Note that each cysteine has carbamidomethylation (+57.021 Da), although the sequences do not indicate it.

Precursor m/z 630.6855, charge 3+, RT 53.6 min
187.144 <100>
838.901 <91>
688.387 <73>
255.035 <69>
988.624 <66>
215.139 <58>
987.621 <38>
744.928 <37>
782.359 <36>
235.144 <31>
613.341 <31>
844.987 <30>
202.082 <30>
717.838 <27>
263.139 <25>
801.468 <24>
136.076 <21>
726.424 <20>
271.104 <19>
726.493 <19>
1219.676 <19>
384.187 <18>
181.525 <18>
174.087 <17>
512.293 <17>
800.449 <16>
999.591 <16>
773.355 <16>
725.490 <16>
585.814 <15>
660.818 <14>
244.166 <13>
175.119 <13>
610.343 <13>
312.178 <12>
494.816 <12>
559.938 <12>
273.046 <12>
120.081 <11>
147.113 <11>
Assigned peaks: 147.113 = y(1) +K; 999.591 = y(9); 1219.676 = y(11) +GY; 610.343 = y(11)++; 688.387 = y(13)++ +GV; 744.928 = y(14)++ +I; 801.468 = y(15)++ +L; 844.987 = y(16)++ +S; 202.082 = b(2) +NS; 271.104 = b(3)-H2O; 384.187 = b(4)-H2O; 174.087 = a(2); 136.076 = Y immonium
Peptide call: NSSLIGVGYTQTLRPGVK [0.90]
Molecular formula: C83H140N24O26; Calculated mass: 1889.0371 Da; Mass error: -1.3 ppm; Bond coverage: 7 of 17; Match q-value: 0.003; Protein: Non-selective voltage-gated ion channel VDAC2 (VDAC2, P45880); Position in protein: 250-267; Taxon: Homo sapiens; Neutral mass: 1889.035 Da; Peptide ends: one end was not made by the enzyme; Order not fixed by the main ion series: N1-S2, G6-V7, G8-Y9, T10-V17

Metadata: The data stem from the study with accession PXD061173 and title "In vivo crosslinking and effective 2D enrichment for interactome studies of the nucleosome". Source species: Homo sapiens. Recorded for this sample: strain: K562; material: whole cells; treatment: in vivo crosslinking with DSBSO; dose: 2 mM DSBSO; extract: DBCO bead affinity enrichment of crosslinked peptides, size exclusion fractionation; fraction: SEC fraction 10. Digestion was done with trypsin. For these measurements the instrument was Orbitrap Eclipse and fragmentation was done by HCD.